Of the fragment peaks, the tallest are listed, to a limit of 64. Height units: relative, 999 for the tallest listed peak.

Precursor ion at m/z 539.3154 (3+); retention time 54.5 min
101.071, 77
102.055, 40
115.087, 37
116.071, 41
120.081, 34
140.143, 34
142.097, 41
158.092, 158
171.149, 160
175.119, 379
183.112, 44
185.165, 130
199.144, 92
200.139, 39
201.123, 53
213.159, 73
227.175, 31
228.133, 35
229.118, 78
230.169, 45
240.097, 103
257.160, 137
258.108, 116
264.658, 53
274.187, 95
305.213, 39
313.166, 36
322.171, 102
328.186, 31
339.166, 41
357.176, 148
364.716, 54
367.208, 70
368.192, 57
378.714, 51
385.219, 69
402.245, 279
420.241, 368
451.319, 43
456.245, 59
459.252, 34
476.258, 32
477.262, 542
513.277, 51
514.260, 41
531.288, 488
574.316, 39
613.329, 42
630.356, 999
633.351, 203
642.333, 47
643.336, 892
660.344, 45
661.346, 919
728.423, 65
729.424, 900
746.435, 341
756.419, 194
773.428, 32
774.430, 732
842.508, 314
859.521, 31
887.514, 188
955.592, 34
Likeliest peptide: [TMTpro]-DGPSLLVVEQVR
ID confidence: 0.99
Modifications: a TMTpro tag on the N-terminus | Molecular formula: C65[13C]7H123N17[15N]2O22 | Calculated mass: 1614.9266 Da | Precursor mass error: -1.4 ppm | Share of listed intensity explained: 91% | Bond coverage: 11 of 11 | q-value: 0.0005 | Protein: Leucine-rich repeat-containing protein 47 (LRRC47, Q8N1G4) | Position in protein: 543-554 | Taxon: Homo sapiens
Explained peaks:
175.119: y1 +R
274.187: y2 +V
402.245: y3 +Q
531.288: y4 +E
630.356: y5 +V
729.424: y6 +V
842.508: y7 +L
955.592: y8 +L
420.241: b1 +[TMTpro]-D
477.262: b2 +G
574.316: b3 +P
661.346: b4 +S
774.430: b5 +L
887.514: b6 +L
158.092: y1-NH3
257.160: y2-NH3
385.219: y3-NH3
513.277: y4-H2O
514.260: y4-NH3
613.329: y5-NH3
459.252: b2-H2O
643.336: b4-H2O
756.419: b5-H2O
633.351: a4
746.435: a5
859.521: a6
171.149: internal-VV-CO
183.112: internal-SL-H2O
185.165: internal-LV-CO
199.144: internal-VV
200.139: internal-QV-CO
201.123: internal-SL
213.159: internal-LV
227.175: internal-LL
228.133: internal-QV
229.118: internal-VE
240.097: internal-EQ-H2O
258.108: internal-EQ
328.186: internal-VVE
339.166: internal-VEQ-H2O
357.176: internal-VEQ
456.245: internal-VVEQ
101.071: imm Q
102.055: imm E
305.213: whole tag

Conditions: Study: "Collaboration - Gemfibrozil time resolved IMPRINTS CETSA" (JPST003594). The sample material stems from Homo sapiens. Experimental condition: strain: PC3; fraction: 8. Proteins were proteolysed with trypsin. Setup: Q Exactive, HCD.